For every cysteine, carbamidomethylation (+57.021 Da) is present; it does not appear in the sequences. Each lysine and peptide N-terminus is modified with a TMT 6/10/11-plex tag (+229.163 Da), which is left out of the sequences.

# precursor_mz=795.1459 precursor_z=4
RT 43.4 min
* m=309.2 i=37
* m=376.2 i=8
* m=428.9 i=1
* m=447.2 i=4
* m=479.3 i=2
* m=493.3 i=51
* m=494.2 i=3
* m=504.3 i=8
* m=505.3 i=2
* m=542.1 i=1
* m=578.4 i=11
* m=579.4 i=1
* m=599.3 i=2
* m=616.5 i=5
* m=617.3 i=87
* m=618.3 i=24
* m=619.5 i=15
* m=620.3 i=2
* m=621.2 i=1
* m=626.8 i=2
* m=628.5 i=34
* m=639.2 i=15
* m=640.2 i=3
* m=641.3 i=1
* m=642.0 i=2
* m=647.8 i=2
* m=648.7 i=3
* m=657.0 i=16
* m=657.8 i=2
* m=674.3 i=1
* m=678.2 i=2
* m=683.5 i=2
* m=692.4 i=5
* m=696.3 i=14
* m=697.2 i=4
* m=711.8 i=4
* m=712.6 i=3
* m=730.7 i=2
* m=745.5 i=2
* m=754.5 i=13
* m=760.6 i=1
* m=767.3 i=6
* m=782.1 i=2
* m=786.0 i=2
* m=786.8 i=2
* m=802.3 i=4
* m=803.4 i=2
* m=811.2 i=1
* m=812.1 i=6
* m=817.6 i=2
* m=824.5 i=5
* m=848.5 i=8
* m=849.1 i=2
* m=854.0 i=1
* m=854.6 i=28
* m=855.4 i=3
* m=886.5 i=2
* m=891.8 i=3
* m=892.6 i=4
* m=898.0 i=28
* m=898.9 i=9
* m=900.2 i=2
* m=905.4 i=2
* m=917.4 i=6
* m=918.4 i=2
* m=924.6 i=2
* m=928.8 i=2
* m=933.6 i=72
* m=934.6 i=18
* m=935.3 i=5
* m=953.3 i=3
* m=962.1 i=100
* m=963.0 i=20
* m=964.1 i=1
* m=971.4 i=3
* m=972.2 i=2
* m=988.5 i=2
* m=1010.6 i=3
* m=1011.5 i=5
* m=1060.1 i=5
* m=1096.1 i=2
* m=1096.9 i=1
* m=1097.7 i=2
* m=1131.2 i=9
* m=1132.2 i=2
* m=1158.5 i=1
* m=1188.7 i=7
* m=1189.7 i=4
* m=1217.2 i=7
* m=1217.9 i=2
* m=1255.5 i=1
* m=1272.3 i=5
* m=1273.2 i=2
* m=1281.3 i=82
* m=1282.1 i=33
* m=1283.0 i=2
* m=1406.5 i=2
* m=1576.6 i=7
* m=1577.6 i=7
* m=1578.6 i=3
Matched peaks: y1 376.2, y2 447.2, y3 504.3, y4 617.3, y4++ 309.2, y5 745.5, y6 802.3, y7 917.4, y11++ 628.5, y12++ 657.0, y13++ 692.4, b8++ 493.3, b10++ 578.4, b11++ 626.8, b13++ 711.8, b16++ 824.5, b18++ 933.6, b19++ 962.1, b20++ 1010.6, b23++ 1131.2, b24++ 1188.7, b25++ 1217.2, b26++ 1281.3, y4-H2O 599.3, y8-NH3 971.4, b17++ or y18-H2O++ 898.0, y3 iso1 505.3, y4 iso1 618.3, y6 iso1 803.4, y7 iso1 918.4, y8-NH3 iso1 972.2
ID: GAP[+15.9949]GDRGEP[+15.9949]GPP[+15.9949]GPAGFAGPP[+15.9949]GADGQP[+15.9949]GAK (confidence 0.70)

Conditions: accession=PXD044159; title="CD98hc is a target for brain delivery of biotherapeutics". The sample under study is from Homo sapiens. The digestion used trypsin. These are CID spectra acquired on Orbitrap Fusion. Fragment tolerance: 0.5 m/z.